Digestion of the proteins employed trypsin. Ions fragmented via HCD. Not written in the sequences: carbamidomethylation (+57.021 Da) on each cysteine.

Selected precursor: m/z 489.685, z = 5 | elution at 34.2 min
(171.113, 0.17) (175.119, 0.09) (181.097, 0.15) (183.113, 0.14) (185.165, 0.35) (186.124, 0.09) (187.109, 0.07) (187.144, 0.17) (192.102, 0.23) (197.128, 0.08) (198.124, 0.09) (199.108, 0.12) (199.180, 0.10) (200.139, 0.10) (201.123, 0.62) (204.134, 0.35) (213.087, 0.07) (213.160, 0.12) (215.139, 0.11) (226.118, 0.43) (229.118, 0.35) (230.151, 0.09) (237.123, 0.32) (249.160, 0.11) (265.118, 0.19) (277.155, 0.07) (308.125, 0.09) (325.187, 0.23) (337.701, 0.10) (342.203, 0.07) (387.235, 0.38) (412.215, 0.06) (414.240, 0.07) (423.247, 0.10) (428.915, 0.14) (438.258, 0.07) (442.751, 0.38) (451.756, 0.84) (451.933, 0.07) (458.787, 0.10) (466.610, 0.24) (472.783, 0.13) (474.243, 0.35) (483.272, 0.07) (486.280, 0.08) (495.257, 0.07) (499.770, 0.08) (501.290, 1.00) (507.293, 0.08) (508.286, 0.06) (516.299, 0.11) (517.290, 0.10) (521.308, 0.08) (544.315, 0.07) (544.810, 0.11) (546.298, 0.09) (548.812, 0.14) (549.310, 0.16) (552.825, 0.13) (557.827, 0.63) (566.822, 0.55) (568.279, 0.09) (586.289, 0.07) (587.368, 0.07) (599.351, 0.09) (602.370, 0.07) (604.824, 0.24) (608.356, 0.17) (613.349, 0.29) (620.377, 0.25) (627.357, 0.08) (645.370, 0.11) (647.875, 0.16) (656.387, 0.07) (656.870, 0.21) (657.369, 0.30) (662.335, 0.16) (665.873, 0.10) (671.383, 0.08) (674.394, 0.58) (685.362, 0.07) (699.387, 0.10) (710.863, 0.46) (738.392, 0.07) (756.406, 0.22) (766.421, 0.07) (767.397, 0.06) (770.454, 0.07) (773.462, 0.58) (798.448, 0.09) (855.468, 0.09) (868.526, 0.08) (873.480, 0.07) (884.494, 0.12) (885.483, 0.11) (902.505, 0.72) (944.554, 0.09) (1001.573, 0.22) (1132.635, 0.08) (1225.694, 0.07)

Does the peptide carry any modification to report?
The answer is no.

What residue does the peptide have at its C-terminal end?
Lysine, symbol K.

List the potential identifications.
YTKKVPQVSTPTLVEVSRNLGK
Match confidence: 99%
Competing matches: none in contention

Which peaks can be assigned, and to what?
171.113 int(LG), 181.097 int(TP-18), 185.165 int(LV-28), 186.124 y2-18, 187.109 y2-17, 187.144 int(TL-28), 197.128 int(VP), 198.124 int(PQ-28), 199.108 int(TP), 201.123 int(VE-28), 204.134 y2, 213.160 int(LV), 215.139 int(TL), 226.118 int(PQ), 229.118 int(VE), 230.151 int(TK), 237.123 a2, 265.118 b2, 325.187 int(VPQ), 337.701 y6^2+, 342.203 int(LVE), 387.235 y7^2+, 423.247 b7^2+, 438.258 y12^3+, 442.751 y8-18^2+, 451.756 y8^2+, 472.783 b8^2+, 486.280 p-17^5+, 501.290 y9^2+, 507.293 b9-18^2+, 516.299 b9^2+, 521.308 b4, 557.827 y10^2+, 566.822 b10^2+, 587.368 y5, 599.351 y11-18^2+, 602.370 b5-18, 608.356 y11^2+, 620.377 b5, 647.875 y12-18^2+, 656.387 y6-18, 657.369 y6-17, 665.873 b12^2+, 674.394 y6, 773.462 y7, 884.494 y8-18, 885.483 y8-17, 902.505 y8, 944.554 b8, 1001.573 y9, 1132.635 b10

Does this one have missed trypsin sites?
Cleavage did not occur after K3, K4 and R18; the total is 3.